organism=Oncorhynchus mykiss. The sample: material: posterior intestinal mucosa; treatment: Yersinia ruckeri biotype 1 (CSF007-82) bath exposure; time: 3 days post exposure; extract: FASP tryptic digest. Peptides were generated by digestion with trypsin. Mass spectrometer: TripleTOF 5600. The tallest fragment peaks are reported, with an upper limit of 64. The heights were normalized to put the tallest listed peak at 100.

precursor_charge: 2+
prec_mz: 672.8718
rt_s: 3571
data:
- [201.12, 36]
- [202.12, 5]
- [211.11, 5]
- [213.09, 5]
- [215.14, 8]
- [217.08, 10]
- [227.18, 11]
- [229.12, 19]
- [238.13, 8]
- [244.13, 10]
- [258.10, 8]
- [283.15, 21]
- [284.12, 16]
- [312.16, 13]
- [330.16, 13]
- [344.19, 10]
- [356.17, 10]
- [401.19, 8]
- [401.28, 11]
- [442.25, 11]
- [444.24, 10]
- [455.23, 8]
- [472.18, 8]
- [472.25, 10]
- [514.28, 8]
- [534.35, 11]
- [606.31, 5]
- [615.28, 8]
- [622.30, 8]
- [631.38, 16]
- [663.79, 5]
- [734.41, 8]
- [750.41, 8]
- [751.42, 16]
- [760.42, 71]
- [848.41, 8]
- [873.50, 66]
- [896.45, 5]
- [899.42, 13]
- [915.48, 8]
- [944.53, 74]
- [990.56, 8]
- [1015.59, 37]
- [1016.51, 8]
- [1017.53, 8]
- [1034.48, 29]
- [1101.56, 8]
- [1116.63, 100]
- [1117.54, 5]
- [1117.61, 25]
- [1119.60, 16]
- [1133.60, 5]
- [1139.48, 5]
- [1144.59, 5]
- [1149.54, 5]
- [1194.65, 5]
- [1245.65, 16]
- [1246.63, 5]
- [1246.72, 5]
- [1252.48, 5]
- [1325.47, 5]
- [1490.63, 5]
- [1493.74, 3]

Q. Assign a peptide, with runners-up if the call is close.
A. VETAAIETELLR
Confidence: near certain

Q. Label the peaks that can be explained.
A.
- 201.12: a_2
- 211.11: b_2-H2O
- 227.18: internal LL
- 229.12: b_2
- 330.16: b_3
- 444.24: a_5
- 472.25: b_5
- 631.38: y_5
- 760.42: y_6
- 873.50: y_7
- 944.53: y_8
- 1015.59: y_9
- 1116.63: y_10
- 1245.65: y_11

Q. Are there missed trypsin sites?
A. None.